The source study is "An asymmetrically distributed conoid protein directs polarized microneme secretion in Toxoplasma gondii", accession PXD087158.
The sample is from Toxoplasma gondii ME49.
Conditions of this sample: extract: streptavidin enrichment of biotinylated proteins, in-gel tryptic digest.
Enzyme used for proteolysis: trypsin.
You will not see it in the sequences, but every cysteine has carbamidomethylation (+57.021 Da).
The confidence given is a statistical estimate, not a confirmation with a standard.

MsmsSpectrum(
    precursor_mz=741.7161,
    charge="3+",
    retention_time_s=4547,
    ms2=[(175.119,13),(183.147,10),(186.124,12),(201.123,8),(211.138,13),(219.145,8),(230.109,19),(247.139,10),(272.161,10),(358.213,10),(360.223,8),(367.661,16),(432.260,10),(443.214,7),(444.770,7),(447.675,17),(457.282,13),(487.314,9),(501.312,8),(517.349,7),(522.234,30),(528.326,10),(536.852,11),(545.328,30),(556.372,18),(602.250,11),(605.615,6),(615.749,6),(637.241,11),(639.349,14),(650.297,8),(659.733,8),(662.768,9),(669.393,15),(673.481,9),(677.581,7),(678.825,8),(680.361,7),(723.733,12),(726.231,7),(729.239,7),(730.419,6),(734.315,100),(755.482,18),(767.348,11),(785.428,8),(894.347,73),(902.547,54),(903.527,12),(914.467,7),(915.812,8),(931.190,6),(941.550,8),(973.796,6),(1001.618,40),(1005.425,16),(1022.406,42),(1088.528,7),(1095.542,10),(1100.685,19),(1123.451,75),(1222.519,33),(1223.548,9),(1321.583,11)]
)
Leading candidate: GKFVLPIFVVTQCPDSMER
Conf.: 0.99
Formula: C100H159N25O28S2; Cleavages seen: 11 of 18; Source protein: Transmembrane protein (TGME49_212300, S8G5E3); Protein positions: 323-341; Precursor neutral mass: 2222.126 Da
Assigned peaks:
ion	m/z
y1	175.119
b2	186.124
internal VT	201.123
internal PIF	358.213
y6^2	367.661
b4	432.260
y7^2	447.675
internal FVLP	457.282
b9^2	501.312
y4	522.234
y6	734.315
b7	755.482
b14-NH3^2	785.428
y7	894.347
b8	902.547
b9	1001.618
y8	1022.406
b10	1100.685
y9	1123.451
y10	1222.519
y11	1321.583